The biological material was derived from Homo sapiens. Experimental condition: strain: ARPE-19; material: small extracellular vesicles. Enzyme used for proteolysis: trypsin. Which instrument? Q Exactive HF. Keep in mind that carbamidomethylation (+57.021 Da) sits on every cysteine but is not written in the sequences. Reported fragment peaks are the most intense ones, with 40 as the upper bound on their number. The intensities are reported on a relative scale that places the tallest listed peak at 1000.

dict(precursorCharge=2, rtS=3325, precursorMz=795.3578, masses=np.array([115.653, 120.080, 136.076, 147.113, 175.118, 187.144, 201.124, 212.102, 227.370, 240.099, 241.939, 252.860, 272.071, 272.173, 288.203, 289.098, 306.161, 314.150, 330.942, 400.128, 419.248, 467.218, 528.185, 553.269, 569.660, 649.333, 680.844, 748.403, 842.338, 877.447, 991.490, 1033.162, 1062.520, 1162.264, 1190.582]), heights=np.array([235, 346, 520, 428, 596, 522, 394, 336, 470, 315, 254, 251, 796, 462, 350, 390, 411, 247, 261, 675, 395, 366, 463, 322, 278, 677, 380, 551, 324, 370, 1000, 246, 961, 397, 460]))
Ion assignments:
991.490 y8+
1062.520 y9+
272.071 b2-NH3+
649.333 y5+
400.128 b3+
175.118 y1+
748.403 y6+
528.185 b4+
1190.582 y10+
306.161 y2+
419.248 y3+
201.124 int VT
289.098 b2+
877.447 y7+
212.102 int QQ(-nh3)-CO
240.099 int QQ(-nh3)
Leading candidate: CQQ(-nh3)QANEVTEIMR
How sure: 0.65
Next best: CQ(-nh3)QQANEVTEIMR - 0.05; anything else - 0.30
Too few site-determining ions to place the modification firmly.